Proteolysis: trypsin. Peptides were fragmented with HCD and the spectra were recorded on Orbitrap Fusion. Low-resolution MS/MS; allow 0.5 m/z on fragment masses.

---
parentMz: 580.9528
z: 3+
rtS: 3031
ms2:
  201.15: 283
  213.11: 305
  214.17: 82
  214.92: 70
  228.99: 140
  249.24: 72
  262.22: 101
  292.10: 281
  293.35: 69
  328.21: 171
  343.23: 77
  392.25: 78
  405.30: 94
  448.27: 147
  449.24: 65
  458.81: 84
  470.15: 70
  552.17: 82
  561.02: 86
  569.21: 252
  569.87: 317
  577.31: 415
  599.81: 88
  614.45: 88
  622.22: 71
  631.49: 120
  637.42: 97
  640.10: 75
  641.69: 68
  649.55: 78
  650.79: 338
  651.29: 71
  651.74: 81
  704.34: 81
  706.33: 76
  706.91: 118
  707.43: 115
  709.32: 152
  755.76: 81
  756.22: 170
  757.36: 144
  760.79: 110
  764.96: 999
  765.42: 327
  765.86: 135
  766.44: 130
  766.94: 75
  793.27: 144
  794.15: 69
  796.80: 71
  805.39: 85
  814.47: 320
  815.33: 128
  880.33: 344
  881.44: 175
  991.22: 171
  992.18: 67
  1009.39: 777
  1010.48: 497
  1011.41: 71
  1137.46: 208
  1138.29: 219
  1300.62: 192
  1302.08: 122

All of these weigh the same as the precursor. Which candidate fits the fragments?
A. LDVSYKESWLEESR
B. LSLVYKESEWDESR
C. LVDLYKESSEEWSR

LVDLYKESSEEWSR, option C. Matches (b and y ions) = 7 for A, 4 for B and 16 for C.

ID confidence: 0.99
Labelled peaks:
213.11 b_2
262.22 y_2
328.21 b_3
448.27 y_3
569.21 y_9^2
577.31 y_4
641.69 y_10-H2O^2
650.79 y_10^2
706.33 y_5
707.43 y_11^2
755.76 y_12-H2O^2
764.96 y_12^2
793.27 y_6
794.15 y_6 iso1
805.39 y_13-H2O^2
814.47 y_13^2
880.33 y_7
881.44 y_7 iso1
1009.39 y_8
1010.48 y_8 iso1
1137.46 y_9
1300.62 y_10